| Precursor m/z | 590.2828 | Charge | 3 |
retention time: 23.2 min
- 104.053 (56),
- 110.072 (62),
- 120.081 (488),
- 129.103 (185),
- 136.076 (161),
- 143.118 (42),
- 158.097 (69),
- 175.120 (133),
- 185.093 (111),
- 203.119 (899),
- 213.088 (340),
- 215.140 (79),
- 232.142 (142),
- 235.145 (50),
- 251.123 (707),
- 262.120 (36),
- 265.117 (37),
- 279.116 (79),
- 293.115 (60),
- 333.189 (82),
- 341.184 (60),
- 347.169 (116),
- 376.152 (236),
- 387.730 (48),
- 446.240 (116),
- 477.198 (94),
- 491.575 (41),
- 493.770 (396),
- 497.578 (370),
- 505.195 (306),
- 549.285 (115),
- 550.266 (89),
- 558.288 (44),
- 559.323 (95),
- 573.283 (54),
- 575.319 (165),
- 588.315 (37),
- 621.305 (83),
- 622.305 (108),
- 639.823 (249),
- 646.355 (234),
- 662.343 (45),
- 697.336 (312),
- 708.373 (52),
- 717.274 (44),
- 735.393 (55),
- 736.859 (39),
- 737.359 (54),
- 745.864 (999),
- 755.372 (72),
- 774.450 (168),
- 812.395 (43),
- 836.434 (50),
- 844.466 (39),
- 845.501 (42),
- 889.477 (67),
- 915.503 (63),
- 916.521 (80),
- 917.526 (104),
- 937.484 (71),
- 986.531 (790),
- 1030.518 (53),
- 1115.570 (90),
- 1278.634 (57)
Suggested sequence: FMPDYEPDKAELASR
Estimated confidence: 99%
Alternatives: none
PTMs: none
Monoisotopic mass: 1767.8138 Da
Precursor mass error: +7.2 ppm
Share of listed intensity explained: 69%
Bond coverage: 11 of 14
Protein match: succinate dehydrogenase (fdrA, Q726C9)
Location: 287-301
Measured neutral mass: 1767.827 Da
Order taken from the database: F1-M2, E11-L12, A13-S14
Fragment ions:
104.053	immonium M
120.081	immonium F
136.076	immonium Y
175.120	y1
185.093	internal-PD-CO
213.088	internal-PD
251.123	a2
279.116	b2
293.115	internal-YE
333.189	y3
341.184	internal-PDK
376.152	internal-PDY
387.730	y7++
493.770	y9++
497.578	y13+++
505.195	internal-PDYE
549.285	y10-H2O++
558.288	y10++
575.319	y5
639.823	y11++
646.355	y6
697.336	y12++
717.274	internal-PDYEPD
736.859	y13-H2O++
737.359	y13-H2O++ isotope
745.864	y13++
774.450	y7
889.477	y8
986.531	y9
1115.570	y10
1278.634	y11

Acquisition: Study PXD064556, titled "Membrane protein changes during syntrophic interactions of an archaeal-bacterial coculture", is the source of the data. The study's record names Nitratidesulfovibrio vulgaris str. Hildenborough and Methanococcus maripaludis S2. Recorded for this sample: material: whole cells; medium: CCMA medium, anaerobic, 37 °C; time: stationary phase. Digestion was done with trypsin. Spectra were acquired by HCD fragmentation; the instrument was Orbitrap Exploris 480.